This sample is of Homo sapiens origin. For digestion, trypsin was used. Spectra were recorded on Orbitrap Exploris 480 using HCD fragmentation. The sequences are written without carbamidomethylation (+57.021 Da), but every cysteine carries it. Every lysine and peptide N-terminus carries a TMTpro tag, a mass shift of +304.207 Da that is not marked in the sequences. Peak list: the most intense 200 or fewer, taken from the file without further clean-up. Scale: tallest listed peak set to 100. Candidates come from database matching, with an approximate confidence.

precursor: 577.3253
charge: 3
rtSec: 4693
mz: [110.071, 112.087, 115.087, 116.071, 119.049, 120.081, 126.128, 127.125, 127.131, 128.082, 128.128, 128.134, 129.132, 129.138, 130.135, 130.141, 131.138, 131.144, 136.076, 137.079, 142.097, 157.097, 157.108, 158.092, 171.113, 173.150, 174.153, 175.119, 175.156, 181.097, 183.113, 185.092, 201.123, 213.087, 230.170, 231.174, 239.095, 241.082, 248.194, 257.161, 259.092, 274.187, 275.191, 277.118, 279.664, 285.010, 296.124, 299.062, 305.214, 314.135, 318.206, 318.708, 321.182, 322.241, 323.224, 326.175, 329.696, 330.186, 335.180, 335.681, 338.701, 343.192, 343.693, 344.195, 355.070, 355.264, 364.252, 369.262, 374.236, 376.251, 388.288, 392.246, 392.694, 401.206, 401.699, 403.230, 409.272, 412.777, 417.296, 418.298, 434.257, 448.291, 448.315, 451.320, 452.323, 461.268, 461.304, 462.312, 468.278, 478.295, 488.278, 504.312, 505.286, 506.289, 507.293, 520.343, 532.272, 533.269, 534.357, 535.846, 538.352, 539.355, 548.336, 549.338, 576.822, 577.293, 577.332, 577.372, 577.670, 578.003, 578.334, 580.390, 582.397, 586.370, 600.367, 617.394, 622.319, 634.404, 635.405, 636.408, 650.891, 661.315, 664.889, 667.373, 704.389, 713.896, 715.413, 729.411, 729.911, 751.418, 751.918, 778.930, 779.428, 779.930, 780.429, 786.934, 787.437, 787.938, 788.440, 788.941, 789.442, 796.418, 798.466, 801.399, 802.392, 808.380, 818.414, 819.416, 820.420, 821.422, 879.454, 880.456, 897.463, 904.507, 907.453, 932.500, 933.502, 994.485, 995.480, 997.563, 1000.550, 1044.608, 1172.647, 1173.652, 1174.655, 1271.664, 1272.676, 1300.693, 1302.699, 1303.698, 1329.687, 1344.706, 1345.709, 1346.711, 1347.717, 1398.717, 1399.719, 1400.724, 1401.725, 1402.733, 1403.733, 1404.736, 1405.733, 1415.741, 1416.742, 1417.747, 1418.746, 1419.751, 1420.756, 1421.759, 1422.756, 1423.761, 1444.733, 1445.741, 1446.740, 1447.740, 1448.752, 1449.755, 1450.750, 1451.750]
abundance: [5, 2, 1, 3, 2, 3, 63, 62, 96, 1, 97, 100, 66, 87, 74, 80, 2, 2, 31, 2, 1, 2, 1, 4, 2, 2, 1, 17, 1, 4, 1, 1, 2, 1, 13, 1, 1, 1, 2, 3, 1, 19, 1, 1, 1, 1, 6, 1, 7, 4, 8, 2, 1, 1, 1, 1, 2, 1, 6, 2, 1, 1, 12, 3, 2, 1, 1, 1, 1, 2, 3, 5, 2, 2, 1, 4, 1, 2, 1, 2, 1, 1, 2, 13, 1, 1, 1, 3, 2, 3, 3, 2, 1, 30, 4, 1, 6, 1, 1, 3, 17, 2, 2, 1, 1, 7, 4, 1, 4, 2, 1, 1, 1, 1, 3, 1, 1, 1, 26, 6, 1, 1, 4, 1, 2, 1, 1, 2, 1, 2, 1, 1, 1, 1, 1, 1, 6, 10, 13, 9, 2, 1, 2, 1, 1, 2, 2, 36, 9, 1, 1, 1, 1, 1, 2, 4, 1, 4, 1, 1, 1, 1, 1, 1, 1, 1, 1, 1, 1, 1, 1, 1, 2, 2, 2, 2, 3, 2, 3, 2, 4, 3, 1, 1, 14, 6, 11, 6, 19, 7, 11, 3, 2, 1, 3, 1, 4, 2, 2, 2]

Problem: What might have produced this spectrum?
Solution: SNPTDIYPSK
Confidence: almost certain

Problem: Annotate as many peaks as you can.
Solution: y1 (451.320), y2 (538.352), y3 (635.405), y3++ (318.206), y4 (798.466), b1 (392.246), b2 (506.289), b4 (704.389), b5 (819.416), b6 (932.500), y2-H2O (520.343), y3-H2O (617.394), b2-H2O (488.278), b5-H2O (801.399), b5-NH3 (802.392), a1 (364.252), a2 (478.295), a6 (904.507), int. PTD-H2O (296.124), int. PTD (314.135), immonium Y (136.076), intact tag (305.214), reporter (126.128), reporter (127.125), reporter (127.131), reporter (128.128), reporter (128.134), reporter (129.132), reporter (129.138), reporter (130.135), reporter (130.141), reporter (131.138), reporter (131.144), immonium Y isotope (137.079), y3++ isotope (318.708), y1 isotope (452.323), b2 isotope (507.293), y2 isotope (539.355), y3 isotope (636.408), b5 isotope (820.420), b5 2nd isotope (821.422), b6 isotope (933.502)
Looks chimeric with: KSVFEEEVR, 3+, precursor 577.67. Ions: y1 (175.119), y2 (274.187), y3 (403.230), y4 (532.272), y5 (661.315), y6 (808.380), y7 (907.453), y8 (994.485)